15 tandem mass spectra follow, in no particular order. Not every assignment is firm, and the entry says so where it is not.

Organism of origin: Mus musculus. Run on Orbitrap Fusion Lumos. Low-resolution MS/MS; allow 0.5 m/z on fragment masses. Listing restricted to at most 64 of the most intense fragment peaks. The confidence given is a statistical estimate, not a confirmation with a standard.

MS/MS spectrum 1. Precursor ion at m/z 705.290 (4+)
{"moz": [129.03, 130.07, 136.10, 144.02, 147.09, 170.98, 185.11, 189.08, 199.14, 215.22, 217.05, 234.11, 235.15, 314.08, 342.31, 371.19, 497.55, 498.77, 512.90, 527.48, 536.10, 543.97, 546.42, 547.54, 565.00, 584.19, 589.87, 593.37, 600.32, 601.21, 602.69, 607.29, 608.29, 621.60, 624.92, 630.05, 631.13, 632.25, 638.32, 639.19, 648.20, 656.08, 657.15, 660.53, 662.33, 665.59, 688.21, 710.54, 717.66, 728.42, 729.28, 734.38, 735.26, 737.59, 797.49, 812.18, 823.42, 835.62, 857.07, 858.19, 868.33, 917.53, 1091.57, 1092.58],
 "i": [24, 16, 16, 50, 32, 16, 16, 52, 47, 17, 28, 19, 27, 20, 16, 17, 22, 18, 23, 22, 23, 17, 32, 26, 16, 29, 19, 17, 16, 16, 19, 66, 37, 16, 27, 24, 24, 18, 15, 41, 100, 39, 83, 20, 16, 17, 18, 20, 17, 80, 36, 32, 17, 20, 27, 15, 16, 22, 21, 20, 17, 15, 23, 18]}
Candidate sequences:
1. DTDSTGS[Phospho]PDRDGMQPSPHEPPYHSK (tentative, 55%)
2. DTDS[Phospho]TGSPDRDGMQPSPHEPPYHSK (doubtful, 15%)
3. DTDST[Phospho]GSPDRDGMQPSPHEPPYHSK (doubtful, 15%)
4. DT[Phospho]DSTGSPDRDGMQPSPHEPPYHSK (doubtful, 5%)
Same sequence; the site is what is uncertain.
Species: Mus musculus
Fragment ions (first sequence): 147.09 -> y1, 234.11 -> y2, 371.19 -> y3, 631.13 -> y5, 728.42 -> y6, 1091.57 -> y9, 546.42 -> y9++, 589.87 -> y10++, 638.32 -> y11++, 868.33 -> y23+++, 217.05 -> b2, 129.03 -> y1-H2O, 199.14 -> b2-H2O, 314.08 -> b3-H2O, 189.08 -> a2, 136.10 -> immonium Y, 729.28 -> y6 iso1, 1092.58 -> y9 iso1

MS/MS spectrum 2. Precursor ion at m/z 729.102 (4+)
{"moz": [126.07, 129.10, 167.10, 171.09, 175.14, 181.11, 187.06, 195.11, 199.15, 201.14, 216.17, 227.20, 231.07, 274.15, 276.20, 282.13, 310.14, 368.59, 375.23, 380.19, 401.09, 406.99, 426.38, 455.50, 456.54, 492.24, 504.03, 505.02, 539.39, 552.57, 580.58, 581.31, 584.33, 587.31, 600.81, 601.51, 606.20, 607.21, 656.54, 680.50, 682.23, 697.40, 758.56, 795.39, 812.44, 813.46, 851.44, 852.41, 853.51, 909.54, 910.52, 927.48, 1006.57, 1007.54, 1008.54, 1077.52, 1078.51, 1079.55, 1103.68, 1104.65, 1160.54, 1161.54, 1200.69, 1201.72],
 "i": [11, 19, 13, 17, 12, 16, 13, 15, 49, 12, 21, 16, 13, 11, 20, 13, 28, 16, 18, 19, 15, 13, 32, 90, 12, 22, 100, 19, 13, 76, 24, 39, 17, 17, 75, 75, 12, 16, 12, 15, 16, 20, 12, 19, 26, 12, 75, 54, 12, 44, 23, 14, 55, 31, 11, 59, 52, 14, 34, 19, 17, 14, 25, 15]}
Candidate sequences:
1. SKGS[Phospho]LEITESQSADAEPPPPPKPDLSR (fairly confident, 90%)
2. S[Phospho]KGSLEITESQSADAEPPPPPKPDLSR (doubtful, 5%)
Same sequence; the site is what is uncertain.
Mods: phosphorylation on S4 | Chemical formula: C121H198N33O48P | Species: Mus musculus | Order not fixed by the main ion series: S1-K2, G3-E6, T8-S10, Q11-A13, D14-E16, P21-K22, P23-D24, L25-S26
Fragment ions (first sequence): 175.14 -> y1, 375.23 -> y3, 587.31 -> y5, 812.44 -> y7, 406.99 -> y7++, 909.54 -> y8, 455.50 -> y8++, 1006.57 -> y9, 504.03 -> y9++, 1103.68 -> y10, 552.57 -> y10++, 1200.69 -> y11, 600.81 -> y11++, 758.56 -> y14++, 601.51 -> y17+++, 216.17 -> b2, 682.23 -> b6, 795.39 -> b7, 199.15 -> b2-NH3, 584.33 -> b6-H3PO4, 927.48 -> b9-H3PO4, 697.40 -> b7-H3PO4 or y6-H2O, 813.46 -> y7 iso1, 910.52 -> y8 iso1, 1007.54 -> y9 iso1, 1104.65 -> y10 iso1, 1201.72 -> y11 iso1

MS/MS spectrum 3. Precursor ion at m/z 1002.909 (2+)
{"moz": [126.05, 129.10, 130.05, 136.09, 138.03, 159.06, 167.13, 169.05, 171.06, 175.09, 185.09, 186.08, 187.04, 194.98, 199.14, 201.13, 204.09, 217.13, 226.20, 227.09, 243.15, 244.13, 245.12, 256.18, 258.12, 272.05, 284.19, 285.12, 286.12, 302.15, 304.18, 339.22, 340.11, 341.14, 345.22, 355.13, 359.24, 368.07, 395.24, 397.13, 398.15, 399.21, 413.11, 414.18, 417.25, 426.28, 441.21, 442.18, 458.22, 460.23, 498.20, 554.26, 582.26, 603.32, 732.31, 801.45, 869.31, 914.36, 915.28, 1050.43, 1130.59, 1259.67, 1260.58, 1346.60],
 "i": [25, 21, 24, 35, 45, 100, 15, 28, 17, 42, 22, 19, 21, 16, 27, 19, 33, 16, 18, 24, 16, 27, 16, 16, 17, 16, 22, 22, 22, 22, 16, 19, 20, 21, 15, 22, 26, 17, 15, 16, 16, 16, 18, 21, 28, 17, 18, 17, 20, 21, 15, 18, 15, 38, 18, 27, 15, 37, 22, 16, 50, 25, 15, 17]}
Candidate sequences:
1. TGWDTSESELS[Phospho]EGELER (confident, 98%)
Mods: phosphorylation on S11 | Chemical formula: C79H122N21O38P | Species: Mus musculus | Order not fixed by the main ion series: T1-W3, T5-S11, G13-E14
Fragment ions: 175.09 -> y1, 304.18 -> y2, 417.25 -> y3, 603.32 -> y5, 732.31 -> y6, 345.22 -> b3, 460.23 -> b4, 286.12 -> y2-H2O, 399.21 -> y3-H2O, 801.45 -> y7-H3PO4, 914.36 -> y8-H3PO4, 1130.59 -> y10-H3PO4, 1259.67 -> y11-H3PO4, 1346.60 -> y12-H3PO4, 915.28 -> y8-H3PO4 iso1, 1260.58 -> y11-H3PO4 iso1

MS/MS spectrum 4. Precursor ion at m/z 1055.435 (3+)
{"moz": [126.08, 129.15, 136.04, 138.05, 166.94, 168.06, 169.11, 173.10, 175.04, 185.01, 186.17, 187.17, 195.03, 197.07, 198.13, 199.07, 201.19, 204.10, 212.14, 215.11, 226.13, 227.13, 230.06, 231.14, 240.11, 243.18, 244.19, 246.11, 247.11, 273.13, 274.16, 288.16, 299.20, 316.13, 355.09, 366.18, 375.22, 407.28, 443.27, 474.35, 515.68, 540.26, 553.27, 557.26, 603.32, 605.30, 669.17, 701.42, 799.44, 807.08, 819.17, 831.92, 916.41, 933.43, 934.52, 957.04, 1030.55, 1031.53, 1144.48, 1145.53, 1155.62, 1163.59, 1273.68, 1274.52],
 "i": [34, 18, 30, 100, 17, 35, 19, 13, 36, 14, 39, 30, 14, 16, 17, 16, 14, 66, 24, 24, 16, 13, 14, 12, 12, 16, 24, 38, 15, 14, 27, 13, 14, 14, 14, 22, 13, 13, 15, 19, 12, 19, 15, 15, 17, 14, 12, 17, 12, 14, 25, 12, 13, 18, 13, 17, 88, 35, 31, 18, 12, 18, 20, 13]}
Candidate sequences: no peptide assigned

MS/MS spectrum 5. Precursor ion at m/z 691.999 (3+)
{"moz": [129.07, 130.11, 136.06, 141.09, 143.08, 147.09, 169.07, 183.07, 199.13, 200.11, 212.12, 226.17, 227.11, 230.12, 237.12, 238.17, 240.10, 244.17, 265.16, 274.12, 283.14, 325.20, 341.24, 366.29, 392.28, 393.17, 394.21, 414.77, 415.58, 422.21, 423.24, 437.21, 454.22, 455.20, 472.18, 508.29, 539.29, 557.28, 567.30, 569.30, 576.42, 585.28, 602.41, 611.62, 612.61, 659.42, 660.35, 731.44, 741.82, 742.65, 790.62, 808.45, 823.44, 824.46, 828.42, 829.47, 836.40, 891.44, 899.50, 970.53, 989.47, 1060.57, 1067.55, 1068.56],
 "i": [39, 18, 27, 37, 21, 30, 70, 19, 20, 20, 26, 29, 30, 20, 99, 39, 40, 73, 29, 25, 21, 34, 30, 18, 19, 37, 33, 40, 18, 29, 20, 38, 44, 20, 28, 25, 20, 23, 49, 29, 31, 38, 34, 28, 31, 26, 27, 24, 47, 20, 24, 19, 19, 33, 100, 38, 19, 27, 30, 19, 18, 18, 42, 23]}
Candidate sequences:
1. AASAAGAS[Phospho]PAATPAAPESGTIPK (tentative, 50%)
2. AASAAGASPAAT[Phospho]PAAPESGTIPK (tentative, 45%)
Same sequence; the site is what is uncertain.
Species: Mus musculus
Fragment ions (first sequence): 147.09 -> y1, 244.17 -> y2, 602.41 -> y6, 731.44 -> y7, 366.29 -> y7++, 828.42 -> y8, 414.77 -> y8++, 899.50 -> y9, 970.53 -> y10, 1067.55 -> y11, 823.44 -> y17++, 143.08 -> b2, 230.12 -> b3, 129.07 -> y1-H2O, 226.17 -> y2-H2O, 212.12 -> b3-H2O, 283.14 -> b4-H2O, 569.30 -> b8-H3PO4, 539.29 -> b14-H3PO4++, 659.42 -> precursor-H3PO4+++, 829.47 -> y8 iso1, 1068.56 -> y11 iso1

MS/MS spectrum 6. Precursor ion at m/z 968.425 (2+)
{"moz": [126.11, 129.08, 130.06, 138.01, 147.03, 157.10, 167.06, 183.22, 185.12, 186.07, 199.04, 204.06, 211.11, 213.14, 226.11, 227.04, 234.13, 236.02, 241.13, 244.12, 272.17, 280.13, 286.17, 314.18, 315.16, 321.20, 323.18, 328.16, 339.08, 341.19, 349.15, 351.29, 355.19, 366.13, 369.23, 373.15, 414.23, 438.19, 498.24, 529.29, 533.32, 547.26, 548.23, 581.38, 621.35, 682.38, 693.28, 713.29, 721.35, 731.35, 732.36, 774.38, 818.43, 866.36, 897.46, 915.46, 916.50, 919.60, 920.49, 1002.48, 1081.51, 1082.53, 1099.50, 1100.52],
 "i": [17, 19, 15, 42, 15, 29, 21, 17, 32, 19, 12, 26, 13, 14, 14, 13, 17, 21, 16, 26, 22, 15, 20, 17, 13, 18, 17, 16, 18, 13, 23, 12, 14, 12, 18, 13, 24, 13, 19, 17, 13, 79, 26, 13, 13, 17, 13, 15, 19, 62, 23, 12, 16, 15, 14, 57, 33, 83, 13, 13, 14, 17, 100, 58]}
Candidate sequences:
1. MGPSSS[Phospho]PIPSPSPSPTDSK (leaning, 75%)
2. MGPSS[Phospho]SPIPSPSPSPTDSK (doubtful, 20%)
Same sequence; the site is what is uncertain.
Species: Mus musculus
Fragment ions (first sequence): 147.03 -> y1, 234.13 -> y2, 349.15 -> y3, 547.26 -> y5, 731.35 -> y7, 818.43 -> y8, 915.46 -> y9, 1002.48 -> y10, 1099.50 -> y11, 286.17 -> b3, 373.15 -> b4, 129.08 -> y1-H2O, 713.29 -> y7-H2O, 897.46 -> y9-H2O, 1081.51 -> y11-H2O, 1082.53 -> y11-NH3, 355.19 -> b4-H2O, 529.29 -> b6-H3PO4 or y5-H2O, 919.60 -> precursor-H3PO4++, 548.23 -> y5 iso1, 732.36 -> y7 iso1, 916.50 -> y9 iso1, 1100.52 -> y11 iso1

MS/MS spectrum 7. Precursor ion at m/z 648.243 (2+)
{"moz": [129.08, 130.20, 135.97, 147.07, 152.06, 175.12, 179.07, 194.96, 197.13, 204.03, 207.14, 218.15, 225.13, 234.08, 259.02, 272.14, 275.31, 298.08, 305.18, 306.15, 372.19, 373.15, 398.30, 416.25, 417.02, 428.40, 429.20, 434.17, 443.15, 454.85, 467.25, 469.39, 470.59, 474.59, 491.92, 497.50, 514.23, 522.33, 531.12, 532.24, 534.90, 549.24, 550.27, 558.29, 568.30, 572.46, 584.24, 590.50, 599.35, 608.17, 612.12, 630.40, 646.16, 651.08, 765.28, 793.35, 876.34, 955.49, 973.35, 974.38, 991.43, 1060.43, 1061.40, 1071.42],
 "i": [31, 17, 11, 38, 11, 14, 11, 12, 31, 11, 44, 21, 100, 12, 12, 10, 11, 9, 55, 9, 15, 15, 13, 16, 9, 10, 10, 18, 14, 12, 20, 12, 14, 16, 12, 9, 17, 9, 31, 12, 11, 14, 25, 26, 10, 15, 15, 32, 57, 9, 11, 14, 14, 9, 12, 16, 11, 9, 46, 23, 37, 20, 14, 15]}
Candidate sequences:
1. HSPT[Phospho]EDDESAK (tentative, 55%)
2. HS[Phospho]PTEDDESAK (tentative, 40%)
Same sequence; the site is what is uncertain.
Species: Mus musculus
Fragment ions (first sequence): 147.07 -> y1, 218.15 -> y2, 305.18 -> y3, 434.17 -> y4, 549.24 -> y5, 275.31 -> y5++, 793.35 -> y7, 974.38 -> y8, 1071.42 -> y9, 225.13 -> b2, 991.43 -> b8, 129.08 -> y1-H2O, 416.25 -> y4-H2O, 876.34 -> y8-H3PO4, 1060.43 -> y10-H3PO4, 207.14 -> b2-H2O, 197.13 -> a2, 973.35 -> y9-H3PO4 or b8-H2O, 599.35 -> precursor-H3PO4++, 1061.40 -> y10-H3PO4 iso1

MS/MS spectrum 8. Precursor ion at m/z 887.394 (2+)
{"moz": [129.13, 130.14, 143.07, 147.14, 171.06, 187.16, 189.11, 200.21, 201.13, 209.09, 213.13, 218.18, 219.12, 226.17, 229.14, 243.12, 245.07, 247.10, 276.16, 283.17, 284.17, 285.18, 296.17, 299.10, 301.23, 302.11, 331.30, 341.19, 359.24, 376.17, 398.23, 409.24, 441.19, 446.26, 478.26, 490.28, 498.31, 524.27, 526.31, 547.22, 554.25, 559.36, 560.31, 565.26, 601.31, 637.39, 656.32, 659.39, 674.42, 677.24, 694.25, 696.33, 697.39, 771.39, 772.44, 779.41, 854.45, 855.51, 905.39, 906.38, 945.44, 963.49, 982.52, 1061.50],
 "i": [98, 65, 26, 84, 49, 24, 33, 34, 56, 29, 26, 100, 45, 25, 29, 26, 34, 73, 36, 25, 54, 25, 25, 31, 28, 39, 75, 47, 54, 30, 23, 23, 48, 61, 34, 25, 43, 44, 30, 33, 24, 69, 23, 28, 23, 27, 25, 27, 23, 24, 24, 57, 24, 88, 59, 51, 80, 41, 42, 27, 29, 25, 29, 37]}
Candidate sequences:
1. MDEGNFKT[Phospho]PDIDLAK (confident, 99%)
Mods: phosphorylation on T8 | Chemical formula: C73H117N18O29PS | Species: Mus musculus | Order not fixed by the main ion series: M1-D2, G4-N5, K7-T8
Fragment ions: 147.14 -> y1, 218.18 -> y2, 331.30 -> y3, 446.26 -> y4, 559.36 -> y5, 674.42 -> y6, 771.39 -> y7, 247.10 -> b2, 376.17 -> b3, 547.22 -> b5, 694.25 -> b6, 129.13 -> y1-H2O, 200.21 -> y2-H2O, 854.45 -> y8-H3PO4, 982.52 -> y9-H3PO4, 229.14 -> b2-H2O, 677.24 -> b6-NH3, 905.39 -> b8-H3PO4, 560.31 -> y5 iso1, 855.51 -> y8-H3PO4 iso1, 906.38 -> b8-H3PO4 iso1

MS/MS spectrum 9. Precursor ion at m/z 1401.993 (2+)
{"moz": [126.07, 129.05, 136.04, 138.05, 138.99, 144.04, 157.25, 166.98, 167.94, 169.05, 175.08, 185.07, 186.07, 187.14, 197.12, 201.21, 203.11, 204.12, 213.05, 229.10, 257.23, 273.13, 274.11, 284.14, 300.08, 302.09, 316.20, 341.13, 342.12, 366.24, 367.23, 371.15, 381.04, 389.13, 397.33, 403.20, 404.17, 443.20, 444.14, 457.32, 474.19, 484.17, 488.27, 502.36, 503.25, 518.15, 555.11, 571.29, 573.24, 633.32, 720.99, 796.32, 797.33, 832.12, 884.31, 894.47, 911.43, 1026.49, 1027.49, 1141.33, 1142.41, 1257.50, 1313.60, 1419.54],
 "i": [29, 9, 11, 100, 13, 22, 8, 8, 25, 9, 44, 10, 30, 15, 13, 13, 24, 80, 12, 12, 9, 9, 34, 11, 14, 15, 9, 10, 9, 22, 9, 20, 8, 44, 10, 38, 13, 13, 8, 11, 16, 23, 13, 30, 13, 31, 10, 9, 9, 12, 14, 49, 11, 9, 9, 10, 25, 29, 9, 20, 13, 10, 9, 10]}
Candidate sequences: not identified

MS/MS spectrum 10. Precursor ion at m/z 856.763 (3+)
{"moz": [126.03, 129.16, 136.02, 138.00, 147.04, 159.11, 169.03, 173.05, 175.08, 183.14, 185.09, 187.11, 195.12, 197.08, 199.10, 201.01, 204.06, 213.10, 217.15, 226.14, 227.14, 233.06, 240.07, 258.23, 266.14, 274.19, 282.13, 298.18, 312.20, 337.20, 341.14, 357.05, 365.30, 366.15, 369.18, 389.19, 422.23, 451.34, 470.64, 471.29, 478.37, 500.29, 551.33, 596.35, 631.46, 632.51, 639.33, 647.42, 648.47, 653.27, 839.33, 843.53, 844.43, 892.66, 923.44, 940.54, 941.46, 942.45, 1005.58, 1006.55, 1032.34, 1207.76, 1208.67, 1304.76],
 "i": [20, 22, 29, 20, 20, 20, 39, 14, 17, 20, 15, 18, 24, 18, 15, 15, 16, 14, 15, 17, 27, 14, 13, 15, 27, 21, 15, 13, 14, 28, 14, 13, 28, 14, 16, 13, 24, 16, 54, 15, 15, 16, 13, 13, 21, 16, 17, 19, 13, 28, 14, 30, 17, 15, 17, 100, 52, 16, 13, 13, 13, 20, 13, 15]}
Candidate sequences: no confident match

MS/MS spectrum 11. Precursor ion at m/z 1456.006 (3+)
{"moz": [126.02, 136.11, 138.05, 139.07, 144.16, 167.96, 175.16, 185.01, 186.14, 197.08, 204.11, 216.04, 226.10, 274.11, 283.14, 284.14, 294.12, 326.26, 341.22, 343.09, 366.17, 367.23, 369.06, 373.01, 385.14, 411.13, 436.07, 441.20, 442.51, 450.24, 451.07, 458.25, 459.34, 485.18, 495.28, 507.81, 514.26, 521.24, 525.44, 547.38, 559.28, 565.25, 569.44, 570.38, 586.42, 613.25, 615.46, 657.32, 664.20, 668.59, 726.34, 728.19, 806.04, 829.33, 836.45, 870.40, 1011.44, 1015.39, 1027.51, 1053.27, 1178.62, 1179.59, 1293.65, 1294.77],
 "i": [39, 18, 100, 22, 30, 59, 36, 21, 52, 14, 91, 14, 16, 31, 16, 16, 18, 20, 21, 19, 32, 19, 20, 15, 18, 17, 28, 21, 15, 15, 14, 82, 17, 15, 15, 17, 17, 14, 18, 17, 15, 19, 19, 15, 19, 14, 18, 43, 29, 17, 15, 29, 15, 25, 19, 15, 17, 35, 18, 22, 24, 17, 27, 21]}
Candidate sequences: none found

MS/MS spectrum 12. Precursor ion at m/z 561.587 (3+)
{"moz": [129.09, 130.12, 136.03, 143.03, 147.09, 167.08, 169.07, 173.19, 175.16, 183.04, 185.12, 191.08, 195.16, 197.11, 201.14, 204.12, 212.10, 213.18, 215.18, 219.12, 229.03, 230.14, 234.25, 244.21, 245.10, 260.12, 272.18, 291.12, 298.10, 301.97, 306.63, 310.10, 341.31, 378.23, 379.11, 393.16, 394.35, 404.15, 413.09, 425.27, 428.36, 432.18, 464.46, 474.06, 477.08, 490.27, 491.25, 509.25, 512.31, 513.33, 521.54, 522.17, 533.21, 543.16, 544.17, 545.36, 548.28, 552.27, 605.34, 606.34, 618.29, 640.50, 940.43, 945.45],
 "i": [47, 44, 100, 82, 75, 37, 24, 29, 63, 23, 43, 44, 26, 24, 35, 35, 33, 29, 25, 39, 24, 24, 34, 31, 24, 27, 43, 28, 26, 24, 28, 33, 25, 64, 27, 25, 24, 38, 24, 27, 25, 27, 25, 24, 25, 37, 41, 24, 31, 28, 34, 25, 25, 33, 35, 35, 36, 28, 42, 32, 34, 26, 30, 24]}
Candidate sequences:
1. SMLQT[Phospho]PPDQNLSGSK (fairly confident, 95%)
Mods: phosphorylation on T5 | Chemical formula: C66H112N19O28PS | Species: Mus musculus | Order not fixed by the main ion series: S1-M2, L3-T5, P7-Q9
Fragment ions: 147.09 -> y1, 234.25 -> y2, 291.12 -> y3, 378.23 -> y4, 491.25 -> y5, 605.34 -> y6, 945.45 -> y9, 522.17 -> y10++, 219.12 -> b2, 129.09 -> y1-H2O, 191.08 -> a2

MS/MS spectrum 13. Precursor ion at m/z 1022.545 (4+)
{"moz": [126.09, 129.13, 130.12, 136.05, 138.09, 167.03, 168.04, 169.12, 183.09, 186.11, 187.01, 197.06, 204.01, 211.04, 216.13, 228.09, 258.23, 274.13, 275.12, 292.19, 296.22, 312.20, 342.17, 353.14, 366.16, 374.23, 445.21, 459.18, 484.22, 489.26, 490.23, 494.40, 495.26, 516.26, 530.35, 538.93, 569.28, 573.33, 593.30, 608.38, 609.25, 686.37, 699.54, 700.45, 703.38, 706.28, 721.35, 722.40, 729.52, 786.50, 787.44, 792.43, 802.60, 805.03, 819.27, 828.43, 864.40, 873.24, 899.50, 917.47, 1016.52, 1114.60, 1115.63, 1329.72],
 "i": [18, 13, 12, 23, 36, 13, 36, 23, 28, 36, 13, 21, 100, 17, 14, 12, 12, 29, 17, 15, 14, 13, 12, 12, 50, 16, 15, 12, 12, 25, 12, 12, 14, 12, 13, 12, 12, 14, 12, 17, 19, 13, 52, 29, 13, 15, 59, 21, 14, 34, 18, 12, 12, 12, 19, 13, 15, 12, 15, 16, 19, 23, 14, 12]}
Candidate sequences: no reliable match

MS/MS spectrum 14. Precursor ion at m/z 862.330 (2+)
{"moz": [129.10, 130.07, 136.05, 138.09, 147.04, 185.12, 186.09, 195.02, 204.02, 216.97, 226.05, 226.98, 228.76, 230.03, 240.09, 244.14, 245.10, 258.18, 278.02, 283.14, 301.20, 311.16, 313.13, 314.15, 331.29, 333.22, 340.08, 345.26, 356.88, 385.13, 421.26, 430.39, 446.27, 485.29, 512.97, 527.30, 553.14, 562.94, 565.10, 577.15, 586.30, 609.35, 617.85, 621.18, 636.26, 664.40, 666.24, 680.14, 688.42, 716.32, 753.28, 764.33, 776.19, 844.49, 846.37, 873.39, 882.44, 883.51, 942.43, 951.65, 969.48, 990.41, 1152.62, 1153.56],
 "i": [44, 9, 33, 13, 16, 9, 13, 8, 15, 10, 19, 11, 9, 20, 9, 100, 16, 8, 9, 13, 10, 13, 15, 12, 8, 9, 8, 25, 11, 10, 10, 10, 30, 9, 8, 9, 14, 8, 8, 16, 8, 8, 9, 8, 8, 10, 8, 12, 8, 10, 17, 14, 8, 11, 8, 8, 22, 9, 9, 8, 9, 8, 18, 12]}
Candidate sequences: unassigned

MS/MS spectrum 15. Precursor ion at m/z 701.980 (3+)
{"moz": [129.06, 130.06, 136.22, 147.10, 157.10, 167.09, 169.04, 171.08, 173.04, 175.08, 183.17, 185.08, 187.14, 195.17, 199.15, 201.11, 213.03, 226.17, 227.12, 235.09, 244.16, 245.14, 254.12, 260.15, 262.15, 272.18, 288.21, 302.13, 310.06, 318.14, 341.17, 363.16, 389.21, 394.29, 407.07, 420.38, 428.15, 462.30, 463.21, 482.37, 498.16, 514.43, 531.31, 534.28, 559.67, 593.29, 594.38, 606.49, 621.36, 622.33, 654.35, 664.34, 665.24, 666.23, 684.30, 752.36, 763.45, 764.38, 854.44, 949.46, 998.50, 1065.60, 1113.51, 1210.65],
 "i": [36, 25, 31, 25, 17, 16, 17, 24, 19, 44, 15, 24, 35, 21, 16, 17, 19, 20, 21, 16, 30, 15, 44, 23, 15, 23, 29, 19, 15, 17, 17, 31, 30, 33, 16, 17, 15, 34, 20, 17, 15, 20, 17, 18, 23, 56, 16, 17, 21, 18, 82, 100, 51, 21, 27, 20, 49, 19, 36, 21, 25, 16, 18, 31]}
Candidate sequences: not identified